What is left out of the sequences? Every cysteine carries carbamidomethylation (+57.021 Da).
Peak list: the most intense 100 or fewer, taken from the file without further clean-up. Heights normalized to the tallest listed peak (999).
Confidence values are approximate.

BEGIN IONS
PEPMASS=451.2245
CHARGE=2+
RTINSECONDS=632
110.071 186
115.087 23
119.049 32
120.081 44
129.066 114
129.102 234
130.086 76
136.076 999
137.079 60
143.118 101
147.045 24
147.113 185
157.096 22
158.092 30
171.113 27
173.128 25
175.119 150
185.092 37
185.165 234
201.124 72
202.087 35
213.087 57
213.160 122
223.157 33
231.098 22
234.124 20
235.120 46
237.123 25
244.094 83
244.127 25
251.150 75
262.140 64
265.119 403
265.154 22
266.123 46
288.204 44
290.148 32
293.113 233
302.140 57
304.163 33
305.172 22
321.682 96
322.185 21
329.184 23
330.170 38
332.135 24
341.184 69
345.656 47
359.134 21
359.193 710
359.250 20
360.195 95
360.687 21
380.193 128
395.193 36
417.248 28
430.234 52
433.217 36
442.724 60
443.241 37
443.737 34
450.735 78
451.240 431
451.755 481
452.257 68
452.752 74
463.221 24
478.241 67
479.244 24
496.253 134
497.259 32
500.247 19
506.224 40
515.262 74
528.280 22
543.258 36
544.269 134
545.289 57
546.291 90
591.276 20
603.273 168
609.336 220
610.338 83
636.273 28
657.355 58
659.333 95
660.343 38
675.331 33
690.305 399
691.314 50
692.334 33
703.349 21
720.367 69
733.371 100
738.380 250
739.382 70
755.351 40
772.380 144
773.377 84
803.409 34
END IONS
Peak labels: 110.071 [H immonium]; 129.102 [y1-H2O]; 130.086 [y1-NH3]; 136.076 [Y immonium]; 137.079 [Y immonium isotope]; 147.113 [y1]; 185.092 [PD-CO internal]; 213.087 [PD internal]; 223.157 [LH-CO internal]; 235.120 [HP internal]; 244.127 [y2-H2O]; 251.150 [LH internal]; 262.140 [y2]; 265.119 [a2]; 266.123 [a2 isotope]; 293.113 [b2]; 305.172 [y5^2+]; 341.184 [y3-H2O]; 359.193 [y3]; 360.195 [y3 isotope]; 360.687 [y6-H2O^2+]; 380.193 [ELH internal]; 478.241 [y4-H2O]; 479.244 [y4-H2O isotope]; 496.253 [y4]; 497.259 [y4 isotope]; 515.262 [a4]; 543.258 [b4]; 609.336 [y5]; 610.338 [y5 isotope]; 720.367 [y6-H2O]; 738.380 [y6]; 739.382 [y6 isotope]
Candidates, best first: {"YELHPDK": "99%"}
Modified residues: none; Monoisotopic mass: 900.4341 Da; Explained intensity: 50%; Bonds covered: 6 of 6; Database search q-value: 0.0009; Residues the ladder does not order: none

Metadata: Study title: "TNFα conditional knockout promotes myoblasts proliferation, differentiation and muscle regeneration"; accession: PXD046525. The sample under study is from Mus musculus. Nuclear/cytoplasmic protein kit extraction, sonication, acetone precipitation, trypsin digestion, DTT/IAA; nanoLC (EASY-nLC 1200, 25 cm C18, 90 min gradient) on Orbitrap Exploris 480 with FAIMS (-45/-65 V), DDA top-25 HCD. Sample details: material: primary myoblasts; genotype: floxed control (Tnf flox); time: 2 days differentiation; extract: cytoplasmic protein fraction. The peptides result from digestion with trypsin. Instrument: Orbitrap Exploris 480; fragmentation: HCD.